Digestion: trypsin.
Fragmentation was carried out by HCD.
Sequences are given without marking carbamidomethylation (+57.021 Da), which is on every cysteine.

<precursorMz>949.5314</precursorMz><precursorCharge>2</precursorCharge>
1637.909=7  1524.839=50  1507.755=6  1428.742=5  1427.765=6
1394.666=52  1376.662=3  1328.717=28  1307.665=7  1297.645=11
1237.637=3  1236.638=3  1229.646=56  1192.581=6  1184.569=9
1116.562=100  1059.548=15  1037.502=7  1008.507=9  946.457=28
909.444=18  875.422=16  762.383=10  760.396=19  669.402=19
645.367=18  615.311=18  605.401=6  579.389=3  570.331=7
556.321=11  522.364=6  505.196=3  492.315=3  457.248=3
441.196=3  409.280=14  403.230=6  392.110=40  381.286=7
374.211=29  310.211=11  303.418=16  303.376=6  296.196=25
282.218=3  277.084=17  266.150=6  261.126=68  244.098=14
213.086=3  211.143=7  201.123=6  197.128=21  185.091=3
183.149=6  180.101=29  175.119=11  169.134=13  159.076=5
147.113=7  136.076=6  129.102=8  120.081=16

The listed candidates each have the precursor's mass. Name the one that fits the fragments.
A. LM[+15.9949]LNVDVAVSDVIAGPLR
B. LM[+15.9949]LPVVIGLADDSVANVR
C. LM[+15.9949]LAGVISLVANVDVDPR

Candidate B.

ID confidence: good
Ion assignments: y(1) (175.119), internal-LP-CO (183.149), b(2)-CH4SO (197.128), internal-LP (211.143), b(2) (261.126), internal-PVV (296.196), b(3)-CH4SO (310.211), b(3) (374.211), internal-LPVV (409.280), internal-M[+15.9949]LPV (457.248), b(5) (570.331), internal-PVVIGL (579.389), b(6)-CH4SO (605.401), y(6) (645.367), b(6) (669.402), y(7) (760.396), y(8) (875.422), y(9) (946.457), y(10) (1059.548), y(11) (1116.562), y(12) (1229.646), y(13) (1328.717), y(15) (1524.839), y(16) (1637.909)